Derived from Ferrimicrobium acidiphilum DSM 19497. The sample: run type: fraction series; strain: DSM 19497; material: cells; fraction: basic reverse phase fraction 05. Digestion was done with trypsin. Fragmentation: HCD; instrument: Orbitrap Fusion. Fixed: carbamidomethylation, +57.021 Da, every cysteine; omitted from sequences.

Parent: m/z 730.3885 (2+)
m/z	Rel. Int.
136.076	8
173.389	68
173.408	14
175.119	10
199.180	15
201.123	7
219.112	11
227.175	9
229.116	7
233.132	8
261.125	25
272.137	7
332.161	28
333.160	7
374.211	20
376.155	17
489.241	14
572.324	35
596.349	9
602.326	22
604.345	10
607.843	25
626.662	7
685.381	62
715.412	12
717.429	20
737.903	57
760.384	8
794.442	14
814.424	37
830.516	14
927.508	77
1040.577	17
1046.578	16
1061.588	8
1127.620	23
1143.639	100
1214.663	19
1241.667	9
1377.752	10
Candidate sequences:
* FANSILEPLWNR: 60%
* FANSLLEPLWNR: 40%
Leucine and isoleucine cannot be told apart here.
Neutral mass: 1458.762 Da
Assignments (first sequence):
y(1): 175.119
b(2): 219.112
y(2)-NH3: 272.137
b(3): 333.160
y(5): 685.381
y(6): 814.424
y(7): 927.508
y(8): 1040.577
y(9): 1127.620
y(10): 1241.667